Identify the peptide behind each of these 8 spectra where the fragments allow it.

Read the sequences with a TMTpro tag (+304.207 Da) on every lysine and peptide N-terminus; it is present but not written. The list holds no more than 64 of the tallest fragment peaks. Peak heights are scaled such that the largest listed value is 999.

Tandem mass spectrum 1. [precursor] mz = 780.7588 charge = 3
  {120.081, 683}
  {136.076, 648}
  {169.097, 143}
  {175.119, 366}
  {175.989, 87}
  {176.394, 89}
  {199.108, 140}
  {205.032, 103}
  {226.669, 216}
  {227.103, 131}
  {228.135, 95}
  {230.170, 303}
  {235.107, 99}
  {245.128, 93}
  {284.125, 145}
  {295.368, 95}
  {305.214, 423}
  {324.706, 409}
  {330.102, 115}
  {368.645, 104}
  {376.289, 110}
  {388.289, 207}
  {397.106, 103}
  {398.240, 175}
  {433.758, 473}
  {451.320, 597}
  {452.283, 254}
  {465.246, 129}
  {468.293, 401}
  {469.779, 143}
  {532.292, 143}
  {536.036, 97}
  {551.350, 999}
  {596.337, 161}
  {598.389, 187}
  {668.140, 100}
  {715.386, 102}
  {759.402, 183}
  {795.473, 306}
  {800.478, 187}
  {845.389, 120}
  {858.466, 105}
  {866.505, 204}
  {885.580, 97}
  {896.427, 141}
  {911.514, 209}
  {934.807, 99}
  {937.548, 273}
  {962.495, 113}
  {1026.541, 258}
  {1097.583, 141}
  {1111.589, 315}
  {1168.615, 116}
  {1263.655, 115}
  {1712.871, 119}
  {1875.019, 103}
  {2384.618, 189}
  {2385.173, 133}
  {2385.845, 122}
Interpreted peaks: 175.119 = y1 +R; 532.292 = y4 +PLM[Oxidation]; 452.283 = b1 +F; 551.350 = b2 +V; 795.473 = b4 +PF; 866.505 = b5 +A; 937.548 = b6 +A; 468.293 = y4-CH4SO; 911.514 = y8-CH4SO; 120.081 = imm(F); 305.214 = cleaved tag
Proposed sequence: FVPFAAVAAANCINIPLM[Oxidation]R at M+2 35% or FVPFAAVAAANCIN[Deamidated]IPLM[Oxidation]R at M+1 30% or FVPFAAVAAAN[Deamidated]CINIPLM[Oxidation]R at M+1 25%
The extra dalton could be deamidation or an isotope peak.

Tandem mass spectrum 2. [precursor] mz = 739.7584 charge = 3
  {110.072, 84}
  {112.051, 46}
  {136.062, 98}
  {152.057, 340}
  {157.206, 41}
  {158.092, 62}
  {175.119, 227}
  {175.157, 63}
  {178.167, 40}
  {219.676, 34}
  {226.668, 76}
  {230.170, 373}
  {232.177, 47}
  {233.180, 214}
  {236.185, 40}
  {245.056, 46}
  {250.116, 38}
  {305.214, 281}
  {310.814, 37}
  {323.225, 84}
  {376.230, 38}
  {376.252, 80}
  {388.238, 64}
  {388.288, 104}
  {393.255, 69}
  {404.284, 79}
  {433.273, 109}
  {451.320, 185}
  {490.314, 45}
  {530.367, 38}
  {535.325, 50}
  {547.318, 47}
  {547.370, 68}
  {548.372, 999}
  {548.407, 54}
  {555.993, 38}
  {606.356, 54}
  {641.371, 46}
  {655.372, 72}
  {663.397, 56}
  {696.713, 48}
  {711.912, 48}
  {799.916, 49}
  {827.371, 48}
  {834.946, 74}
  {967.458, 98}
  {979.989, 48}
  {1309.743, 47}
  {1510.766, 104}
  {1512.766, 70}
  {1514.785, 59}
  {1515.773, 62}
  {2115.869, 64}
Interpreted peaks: 451.320 = y1 +K; 548.372 = y2 +P; 663.397 = y3 +D; 433.273 = b1 +Q; 547.318 = b2 +N; 490.314 = b3++ +K; 1309.743 = b6 +NSE; 655.372 = b6++; 711.912 = b7++ +L; 834.946 = b9++ +MD; 305.214 = cleaved tag
Proposed sequence: QNKNSELMDPK at M+1 99%
Stretches of unproven order: N4-E6

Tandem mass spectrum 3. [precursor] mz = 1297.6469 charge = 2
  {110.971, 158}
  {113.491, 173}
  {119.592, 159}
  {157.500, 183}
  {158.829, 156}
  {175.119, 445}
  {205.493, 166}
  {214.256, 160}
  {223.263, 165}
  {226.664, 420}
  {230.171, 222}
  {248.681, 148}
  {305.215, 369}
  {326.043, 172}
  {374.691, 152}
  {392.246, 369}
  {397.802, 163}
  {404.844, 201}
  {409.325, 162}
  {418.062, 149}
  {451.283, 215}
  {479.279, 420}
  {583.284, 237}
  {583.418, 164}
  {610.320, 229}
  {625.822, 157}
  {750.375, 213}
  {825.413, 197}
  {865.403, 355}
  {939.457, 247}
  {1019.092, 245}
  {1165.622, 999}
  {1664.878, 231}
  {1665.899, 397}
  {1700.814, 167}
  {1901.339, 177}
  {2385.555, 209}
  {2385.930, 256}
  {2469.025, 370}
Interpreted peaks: 175.119 = y1 +R; 583.284 = y5; 825.413 = y7 +IE; 939.457 = y8 +N; 1165.622 = y10 +LI; 1664.878 = y15; 392.246 = b1 +S; 479.279 = b2 +S; 610.320 = b3 +M; 750.375 = b5-CH4SO; 865.403 = b6-CH4SO; 451.283 = a2; 305.215 = cleaved tag
Proposed sequence: SSMGM[Oxidation]DISAIDLINIESFSSR at M+1 90%
Stretches of unproven order: G4-D6, I7-D11, I15-E16, S17-S20

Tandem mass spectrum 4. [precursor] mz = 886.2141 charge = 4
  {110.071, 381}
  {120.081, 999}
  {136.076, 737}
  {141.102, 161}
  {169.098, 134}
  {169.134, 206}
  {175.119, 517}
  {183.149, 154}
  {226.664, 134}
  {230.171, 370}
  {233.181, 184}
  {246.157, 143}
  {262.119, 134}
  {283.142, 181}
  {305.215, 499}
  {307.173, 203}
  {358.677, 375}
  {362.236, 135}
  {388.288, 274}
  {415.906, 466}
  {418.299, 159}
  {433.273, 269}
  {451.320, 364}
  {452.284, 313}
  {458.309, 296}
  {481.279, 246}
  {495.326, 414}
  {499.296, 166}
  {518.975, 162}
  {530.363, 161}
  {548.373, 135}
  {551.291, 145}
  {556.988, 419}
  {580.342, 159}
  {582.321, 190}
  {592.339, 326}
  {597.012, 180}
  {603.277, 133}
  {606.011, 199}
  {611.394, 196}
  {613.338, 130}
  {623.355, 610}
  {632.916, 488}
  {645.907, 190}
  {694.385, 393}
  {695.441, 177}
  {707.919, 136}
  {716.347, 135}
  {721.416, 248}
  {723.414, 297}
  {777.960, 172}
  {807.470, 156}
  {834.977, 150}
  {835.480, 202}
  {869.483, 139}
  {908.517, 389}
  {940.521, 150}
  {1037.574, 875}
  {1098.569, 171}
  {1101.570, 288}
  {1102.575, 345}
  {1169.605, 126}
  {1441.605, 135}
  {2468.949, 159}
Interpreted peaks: 175.119 = y1 +R; 246.157 = y2 +A; 458.309 = y4 +VI; 1101.570 = y10; 551.291 = y10++; 362.236 = b1 +G; 499.296 = b2 +H; 613.338 = b3 +N; 307.173 = b3++; 716.347 = b4 +C; 358.677 = b4++; 623.355 = b6++ +PK; 415.906 = b6+++; 721.416 = b8++ +PV; 481.279 = b8+++; 777.960 = b9++ +L; 518.975 = b9+++; 834.977 = b10++ +N; 556.988 = b10+++; 908.517 = b11++ +F; 606.011 = b11+++; 869.483 = y8-CH4SO; 940.521 = y9-CH4SO; 1037.574 = y10-CH4SO; 141.102 = int. PA-CO; 169.098 = int. PA; 262.119 = int. NF; 283.142 = int. PAN; 530.363 = int. PK; 110.071 = imm(H); 120.081 = imm(F); 136.076 = imm(Y); 305.215 = cleaved tag; 835.480 = b10++ 13C; 1102.575 = y10 13C
Proposed sequence: GHNCPKPVLNFYEANFPANVM[Oxidation]DVIAR at M+1 90% or GHNCPKPVLNFYEAN[Deamidated]FPANVM[Oxidation]DVIAR 10%
The extra dalton could be deamidation or an isotope peak.
Stretches of unproven order: P5-K6, P7-V8, Y12-F16, P17-D22, V23-I24

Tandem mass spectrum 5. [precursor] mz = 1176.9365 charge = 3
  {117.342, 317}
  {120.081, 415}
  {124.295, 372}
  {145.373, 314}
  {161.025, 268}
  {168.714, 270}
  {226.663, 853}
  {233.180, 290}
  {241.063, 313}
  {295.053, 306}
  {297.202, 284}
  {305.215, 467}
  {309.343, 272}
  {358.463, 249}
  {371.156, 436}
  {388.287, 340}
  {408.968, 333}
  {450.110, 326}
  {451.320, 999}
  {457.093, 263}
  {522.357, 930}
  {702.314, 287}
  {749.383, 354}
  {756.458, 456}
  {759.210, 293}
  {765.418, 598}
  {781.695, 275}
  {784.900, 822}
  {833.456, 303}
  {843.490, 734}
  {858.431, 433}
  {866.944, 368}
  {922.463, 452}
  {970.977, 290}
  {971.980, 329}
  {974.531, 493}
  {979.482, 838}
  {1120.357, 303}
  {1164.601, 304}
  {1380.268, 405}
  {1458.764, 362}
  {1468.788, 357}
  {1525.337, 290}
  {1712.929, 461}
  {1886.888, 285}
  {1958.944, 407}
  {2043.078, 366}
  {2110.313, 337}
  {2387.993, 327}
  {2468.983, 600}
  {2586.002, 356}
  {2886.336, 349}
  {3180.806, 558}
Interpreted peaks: 451.320 = y1 +K; 522.357 = y2 +A; 756.458 = y4 +SF; 843.490 = y5 +S; 974.531 = y6 +M; 749.383 = b11++; 784.900 = b12++ +A; 858.431 = b13++ +F; 922.463 = b14++ +Q; 979.482 = b15++ +N; 970.977 = b15-NH3++; 371.156 = int. PGSE; 120.081 = imm(F); 305.215 = cleaved tag
Proposed sequence: SVEERDSGSFVAFQNIPGSELMSSFAK at M+1 90%
Stretches of unproven order: S1-V11, I16-L21, S24-F25

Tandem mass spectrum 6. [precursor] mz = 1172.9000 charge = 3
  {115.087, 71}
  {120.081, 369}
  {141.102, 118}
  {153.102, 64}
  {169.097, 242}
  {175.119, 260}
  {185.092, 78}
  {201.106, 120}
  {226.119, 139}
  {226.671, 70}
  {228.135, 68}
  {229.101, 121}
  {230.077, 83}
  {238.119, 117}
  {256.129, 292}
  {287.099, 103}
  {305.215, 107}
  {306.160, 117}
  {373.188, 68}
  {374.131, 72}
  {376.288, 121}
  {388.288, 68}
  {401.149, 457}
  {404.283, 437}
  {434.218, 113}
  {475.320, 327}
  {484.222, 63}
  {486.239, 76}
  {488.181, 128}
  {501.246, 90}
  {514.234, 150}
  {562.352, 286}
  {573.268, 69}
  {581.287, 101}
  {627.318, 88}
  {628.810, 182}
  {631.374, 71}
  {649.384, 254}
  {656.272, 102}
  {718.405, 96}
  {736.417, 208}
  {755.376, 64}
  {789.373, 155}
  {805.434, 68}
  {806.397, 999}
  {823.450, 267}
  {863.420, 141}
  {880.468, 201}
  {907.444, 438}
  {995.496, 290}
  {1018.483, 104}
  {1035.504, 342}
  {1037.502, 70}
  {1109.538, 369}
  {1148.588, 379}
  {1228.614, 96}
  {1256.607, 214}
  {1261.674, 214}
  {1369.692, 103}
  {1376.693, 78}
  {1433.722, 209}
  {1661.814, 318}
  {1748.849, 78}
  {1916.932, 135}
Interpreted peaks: 175.119 = y1 +R; 306.160 = y2 +M; 434.218 = y3 +Q; 581.287 = y4 +F; 806.397 = y6 +PQ; 907.444 = y7 +T; 1035.504 = y8 +Q; 1148.588 = y9 +L; 1261.674 = y10 +I; 1376.693 = y11 +D; 1433.722 = y12 +G; 1661.814 = y14 +PM; 1748.849 = y15 +S; 1916.932 = y17 +PA; 404.283 = b1 +V; 475.320 = b2 +A; 562.352 = b3 +S; 649.384 = b4 +S; 736.417 = b5 +S; 823.450 = b6 +S; 880.468 = b7 +G; 995.496 = b8 +N[Deamidated]; 1109.538 = b9 +N; 1256.607 = b10 +F; 1369.692 = b11 +L; 789.373 = y6-NH3; 1018.483 = y8-NH3; 631.374 = b4-H2O; 718.405 = b5-H2O; 805.434 = b6-H2O; 376.288 = a1; 1228.614 = a10; 141.102 = int. PA-CO; 169.097 = int. PA; 185.092 = int. SP; 201.106 = int. PM-CO; 226.119 = int. PQ; 229.101 = int. PM; 230.077 = int. N[Deamidated]N; 238.119 = int. SPA-H2O; 256.129 = int. SPA; 287.099 = int. GN[Deamidated]N; 373.188 = int. PQF; 374.131 = int. SGN[Deamidated]N; 401.149 = int. PMGD; 484.222 = int. PASPM; 501.246 = int. PQFQ; 514.234 = int. PMGDI; 627.318 = int. PMGDIL; 120.081 = imm(F); 305.215 = cleaved tag
Proposed sequence: VASSSSGN[Deamidated]NFLSGSPASPMGDILQTPQFQMR 95%
Mass error: -5.8 ppm; Stretches of unproven order: S12-S14, P15-A16, P18-M19, P26-Q27

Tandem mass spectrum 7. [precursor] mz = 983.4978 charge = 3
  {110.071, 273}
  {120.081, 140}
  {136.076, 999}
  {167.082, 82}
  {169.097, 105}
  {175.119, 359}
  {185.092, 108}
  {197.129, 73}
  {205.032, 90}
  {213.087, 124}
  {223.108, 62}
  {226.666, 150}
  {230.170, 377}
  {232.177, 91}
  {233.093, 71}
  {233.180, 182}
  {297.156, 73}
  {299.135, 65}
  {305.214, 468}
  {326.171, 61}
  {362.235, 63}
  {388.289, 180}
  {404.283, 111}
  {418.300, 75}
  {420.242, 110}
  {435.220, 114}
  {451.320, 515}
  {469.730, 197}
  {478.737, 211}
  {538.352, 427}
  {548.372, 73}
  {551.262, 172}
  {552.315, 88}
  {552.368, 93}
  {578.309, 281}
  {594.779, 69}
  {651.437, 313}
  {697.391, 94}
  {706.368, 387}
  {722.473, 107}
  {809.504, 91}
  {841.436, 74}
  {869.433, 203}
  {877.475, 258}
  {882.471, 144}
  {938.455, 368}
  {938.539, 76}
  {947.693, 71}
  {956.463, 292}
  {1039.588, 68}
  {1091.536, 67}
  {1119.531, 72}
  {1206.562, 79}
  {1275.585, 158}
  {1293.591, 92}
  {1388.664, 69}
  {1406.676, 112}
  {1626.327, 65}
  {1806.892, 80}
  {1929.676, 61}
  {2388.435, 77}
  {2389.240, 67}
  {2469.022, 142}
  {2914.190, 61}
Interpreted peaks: 451.320 = y1 +K; 538.352 = y2 +S; 651.437 = y3 +L; 722.473 = y4 +A; 809.504 = y5 +S; 938.539 = y6 +E; 1039.588 = y7 +T; 578.309 = b3 +TGD; 706.368 = b4 +Q; 869.433 = b5 +Y; 956.463 = b6 +S; 1119.531 = b7 +Y; 1206.562 = b8 +S; 1293.591 = b9 +S; 1406.676 = b10 +L; 938.455 = b6-H2O; 1275.585 = b9-H2O; 1388.664 = b10-H2O; 841.436 = a5; 1091.536 = a7; 136.076 = imm(Y); 305.214 = cleaved tag
Proposed sequence: TGDQYSYSSLVMGSQTESALSK at M+1 95%
Stretches of unproven order: T1-D3, V11-Q15

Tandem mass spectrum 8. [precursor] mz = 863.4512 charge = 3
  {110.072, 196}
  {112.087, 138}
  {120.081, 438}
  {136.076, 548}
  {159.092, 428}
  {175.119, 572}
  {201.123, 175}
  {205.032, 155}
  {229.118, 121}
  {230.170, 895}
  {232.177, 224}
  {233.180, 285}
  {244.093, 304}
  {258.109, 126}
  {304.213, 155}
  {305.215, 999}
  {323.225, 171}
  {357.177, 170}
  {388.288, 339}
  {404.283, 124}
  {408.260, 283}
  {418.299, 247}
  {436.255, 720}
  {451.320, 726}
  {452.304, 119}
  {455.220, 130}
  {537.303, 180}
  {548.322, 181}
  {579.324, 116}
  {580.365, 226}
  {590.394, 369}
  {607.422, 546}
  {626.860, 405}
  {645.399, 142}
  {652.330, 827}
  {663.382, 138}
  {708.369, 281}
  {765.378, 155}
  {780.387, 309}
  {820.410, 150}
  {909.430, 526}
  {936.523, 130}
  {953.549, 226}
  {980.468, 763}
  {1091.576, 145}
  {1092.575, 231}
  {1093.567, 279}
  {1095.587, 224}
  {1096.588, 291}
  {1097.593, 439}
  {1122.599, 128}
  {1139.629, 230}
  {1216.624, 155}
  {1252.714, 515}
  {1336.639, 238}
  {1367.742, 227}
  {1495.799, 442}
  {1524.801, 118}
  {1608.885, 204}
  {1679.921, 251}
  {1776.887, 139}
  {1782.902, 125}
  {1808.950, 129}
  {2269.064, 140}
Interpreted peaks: 451.320 = y1 +K; 607.422 = y2 +R; 304.213 = y2++; 953.549 = y4 +QW[Dioxidation]; 1139.629 = y5 +W; 1252.714 = y6 +L; 626.860 = y6++; 1367.742 = y7 +D; 1495.799 = y8 +Q; 1608.885 = y9 +I; 1679.921 = y10 +A; 1808.950 = y11 +E; 436.255 = b1 +M; 537.303 = b2 +T; 652.330 = b3 +D; 780.387 = b4 +Q; 909.430 = b5 +E; 980.468 = b6 +A; 1336.639 = b9 +IQD; 590.394 = y2-NH3; 936.523 = y4-NH3; 1122.599 = y5-NH3; 408.260 = a1; 201.123 = int. DL-CO; 229.118 = int. DL; 244.093 = int. DQ; 258.109 = int. QE; 357.177 = int. IQD; 112.087 = imm(R-NH3); 159.092 = imm(W); 305.215 = cleaved tag
Proposed sequence: MTDQEAIQDLWQW[Dioxidation]RK 90%
Mass error: -1.2 ppm; Stretches of unproven order: Q12-W13

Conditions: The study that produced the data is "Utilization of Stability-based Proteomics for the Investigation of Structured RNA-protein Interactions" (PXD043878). The sample under study is from Homo sapiens. LNCaP nuclear lysates treated with RNA ligands; SPROX, TPP or triple helix pulldown; iFASP digestion, TMT 16-plex labelling, offline C18 cleanup; LC-MS/MS on Orbitrap Exploris 480. The sample: strain: LNCaP; material: nuclear lysate. Proteolytic enzyme: trypsin. Setup: Orbitrap Exploris 480, HCD.